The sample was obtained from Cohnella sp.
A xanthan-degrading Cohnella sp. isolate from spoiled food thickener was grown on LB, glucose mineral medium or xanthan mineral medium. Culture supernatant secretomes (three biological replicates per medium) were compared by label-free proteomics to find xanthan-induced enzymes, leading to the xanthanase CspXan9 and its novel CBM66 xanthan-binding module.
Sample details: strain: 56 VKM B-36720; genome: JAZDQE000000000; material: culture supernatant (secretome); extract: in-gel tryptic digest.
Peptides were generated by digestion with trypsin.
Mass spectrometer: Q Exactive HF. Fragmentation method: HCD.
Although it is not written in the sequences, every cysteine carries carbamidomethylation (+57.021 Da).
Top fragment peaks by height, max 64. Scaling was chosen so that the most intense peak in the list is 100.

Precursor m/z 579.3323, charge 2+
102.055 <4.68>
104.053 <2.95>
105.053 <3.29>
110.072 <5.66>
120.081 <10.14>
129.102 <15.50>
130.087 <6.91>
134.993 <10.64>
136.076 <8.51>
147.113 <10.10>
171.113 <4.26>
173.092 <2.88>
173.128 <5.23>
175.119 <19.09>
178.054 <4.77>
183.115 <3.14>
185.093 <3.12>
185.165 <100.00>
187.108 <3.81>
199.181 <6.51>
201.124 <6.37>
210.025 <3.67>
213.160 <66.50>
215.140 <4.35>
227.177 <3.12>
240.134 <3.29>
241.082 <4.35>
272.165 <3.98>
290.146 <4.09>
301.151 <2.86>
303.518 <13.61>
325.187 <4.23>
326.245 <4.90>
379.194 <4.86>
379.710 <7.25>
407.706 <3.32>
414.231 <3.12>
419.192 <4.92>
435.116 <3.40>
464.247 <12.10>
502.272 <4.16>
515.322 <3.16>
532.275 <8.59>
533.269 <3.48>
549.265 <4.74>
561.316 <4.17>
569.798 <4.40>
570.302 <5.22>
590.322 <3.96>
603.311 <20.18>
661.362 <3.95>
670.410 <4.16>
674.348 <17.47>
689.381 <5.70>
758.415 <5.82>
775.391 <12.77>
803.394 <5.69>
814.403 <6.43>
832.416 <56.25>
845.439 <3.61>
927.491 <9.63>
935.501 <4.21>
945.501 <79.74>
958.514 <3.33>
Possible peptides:
1. VILGTAAIEDR 99%
Modifications: none; Monoisotopic mass: 1156.6452 Da; Precursor mass error: +4.2 ppm; Matched intensity: 67%; Bond coverage: 9 of 10; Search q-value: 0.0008; Protein: 1-(5-phosphoribosyl)-5-[(5-phosphoribosylamino)methylideneamino] imidazole-4-carboxamide isomerase (hisA, A0ABT6TPP7); Order taken from the database: V1-I2
Peaks accounted for:
- 102.055: immonium E
- 171.113: internal LG
- 173.092: internal TA
- 175.119: y1+
- 185.165: a2+
- 199.181: internal IL-CO
- 213.160: b2+
- 227.177: internal IL
- 290.146: y2+
- 301.151: internal GTAA
- 326.245: b3+
- 379.194: y7-H2O++
- 407.706: y8-H2O++
- 419.192: y3+
- 464.247: y9-H2O++
- 532.275: y4+
- 603.311: y5+
- 674.348: y6+
- 775.391: y7+
- 814.403: y8-H2O+
- 832.416: y8+
- 927.491: y9-H2O+
- 945.501: y9+